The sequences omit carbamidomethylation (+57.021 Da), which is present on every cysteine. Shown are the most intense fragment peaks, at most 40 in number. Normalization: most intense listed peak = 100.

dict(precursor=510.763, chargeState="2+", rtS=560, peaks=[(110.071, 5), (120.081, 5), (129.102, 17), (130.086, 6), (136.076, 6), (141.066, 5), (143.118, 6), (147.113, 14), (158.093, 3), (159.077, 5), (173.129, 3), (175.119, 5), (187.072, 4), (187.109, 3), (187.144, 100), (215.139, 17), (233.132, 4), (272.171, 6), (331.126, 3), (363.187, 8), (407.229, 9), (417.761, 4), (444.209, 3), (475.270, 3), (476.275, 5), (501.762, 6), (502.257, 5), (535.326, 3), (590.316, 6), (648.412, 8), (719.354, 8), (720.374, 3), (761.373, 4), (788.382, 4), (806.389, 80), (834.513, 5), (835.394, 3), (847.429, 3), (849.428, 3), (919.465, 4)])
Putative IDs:
#1 TLSENLSEK 0.99
Intensity explained: 72%; Bonds covered: 7 of 8; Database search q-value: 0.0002; Observed mass: 1019.511 Da
Identified fragments: y1-H2O (129.102) | y1-NH3 (130.086) | y1 (147.113) | a2 (187.144) | b2 (215.139) | internal SEN (331.126) | y3 (363.187) | internal LSEN (444.209) | y4 (476.275) | parent-H2O++ (501.762) | parent-NH3++ (502.257) | y5 (590.316) | y6 (719.354) | y7-H2O (788.382) | y7 (806.389) | y8 (919.465)

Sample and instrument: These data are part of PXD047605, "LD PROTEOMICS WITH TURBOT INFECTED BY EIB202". Biological source: Scophthalmus maximus. Conditions of this sample: material: liver lipid droplets; time: 48 hours post-injection; treatment: PBS injection (control). The proteins had been digested by trypsin. Precursors were fragmented using HCD; instrument: Q Exactive HF.